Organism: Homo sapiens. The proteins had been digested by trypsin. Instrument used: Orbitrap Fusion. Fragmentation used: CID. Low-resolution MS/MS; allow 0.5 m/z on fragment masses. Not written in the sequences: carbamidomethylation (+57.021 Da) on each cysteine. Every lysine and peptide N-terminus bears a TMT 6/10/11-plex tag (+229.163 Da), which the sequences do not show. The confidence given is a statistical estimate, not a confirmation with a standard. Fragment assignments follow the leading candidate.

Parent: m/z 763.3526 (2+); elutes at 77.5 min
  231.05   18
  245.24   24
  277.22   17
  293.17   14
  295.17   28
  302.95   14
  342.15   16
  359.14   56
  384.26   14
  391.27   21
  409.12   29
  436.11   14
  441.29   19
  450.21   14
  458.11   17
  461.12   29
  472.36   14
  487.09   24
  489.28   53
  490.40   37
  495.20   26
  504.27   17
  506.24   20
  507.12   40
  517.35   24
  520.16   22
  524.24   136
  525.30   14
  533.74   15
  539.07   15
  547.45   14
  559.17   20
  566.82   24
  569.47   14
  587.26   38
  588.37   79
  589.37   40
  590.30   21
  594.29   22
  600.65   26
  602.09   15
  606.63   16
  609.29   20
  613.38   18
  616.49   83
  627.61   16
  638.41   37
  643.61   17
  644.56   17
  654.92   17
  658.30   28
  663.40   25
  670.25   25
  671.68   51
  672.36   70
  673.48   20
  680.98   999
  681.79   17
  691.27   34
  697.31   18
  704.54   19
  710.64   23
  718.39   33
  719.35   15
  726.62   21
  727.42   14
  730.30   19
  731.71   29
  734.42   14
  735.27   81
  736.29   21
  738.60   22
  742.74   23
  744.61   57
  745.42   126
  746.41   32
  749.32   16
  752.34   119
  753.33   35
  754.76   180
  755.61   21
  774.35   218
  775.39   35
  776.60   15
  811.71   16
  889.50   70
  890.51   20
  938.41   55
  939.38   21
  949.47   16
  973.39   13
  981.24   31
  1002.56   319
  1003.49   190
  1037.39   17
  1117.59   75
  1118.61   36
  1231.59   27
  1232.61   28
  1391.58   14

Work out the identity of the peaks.
295.17 = y2+ +EF; 409.12 = y3+ +N; 524.24 = y4+ +D; 752.34 = y6+ +DI; 938.41 = y7+ +W; 489.28 = b3+ +SGD; 588.37 = b4+ +V; 774.35 = b5+ +W; 889.50 = b6+ +D; 1002.56 = b7+ +I; 1117.59 = b8+ +D; 1231.59 = b9+ +N; 391.27 = y3-H2O+; 506.24 = y4-H2O+; 507.12 = y4-NH3+; 735.27 = y6-NH3+; 525.30 = y4+ isotope; 589.37 = b4+ isotope; 736.29 = y6-NH3+ isotope; 753.33 = y6+ isotope; 775.39 = b5+ isotope; 890.51 = b6+ isotope; 939.38 = y7+ isotope; 1003.49 = b7+ isotope; 1118.61 = b8+ isotope

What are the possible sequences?
SGDVWDIDNEF, confident, 99%